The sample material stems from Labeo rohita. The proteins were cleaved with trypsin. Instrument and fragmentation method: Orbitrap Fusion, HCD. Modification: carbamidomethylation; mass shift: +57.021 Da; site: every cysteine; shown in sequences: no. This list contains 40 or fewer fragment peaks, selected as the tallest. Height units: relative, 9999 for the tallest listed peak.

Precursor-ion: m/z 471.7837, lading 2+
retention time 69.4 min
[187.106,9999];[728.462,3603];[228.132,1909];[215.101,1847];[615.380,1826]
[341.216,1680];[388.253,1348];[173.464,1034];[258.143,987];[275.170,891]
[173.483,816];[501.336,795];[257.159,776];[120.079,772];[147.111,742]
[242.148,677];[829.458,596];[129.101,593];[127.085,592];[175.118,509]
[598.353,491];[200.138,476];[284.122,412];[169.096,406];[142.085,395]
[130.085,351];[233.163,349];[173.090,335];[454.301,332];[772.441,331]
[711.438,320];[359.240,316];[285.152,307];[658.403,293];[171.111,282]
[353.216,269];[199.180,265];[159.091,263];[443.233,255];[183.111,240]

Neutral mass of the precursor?
The expression (m/z − 1.00728) × 2 evaluates to 941.553 Da.

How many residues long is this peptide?
Residues: 8.

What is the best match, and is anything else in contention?
DVLNILQK (confident, 99%)

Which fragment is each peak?
- 129.10: y1-H2O
- 130.09: y1-NH3
- 147.11: y1
- 187.11: a2
- 200.14: int. LN-CO
- 215.10: b2
- 228.13: int. LN
- 242.15: int. LQ
- 257.16: y2-H2O
- 258.14: y2-NH3
- 275.17: y2
- 341.22: int. LNI
- 388.25: y3
- 454.30: int. LNIL
- 501.34: y4
- 598.35: y5-NH3
- 615.38: y5
- 711.44: y6-NH3
- 728.46: y6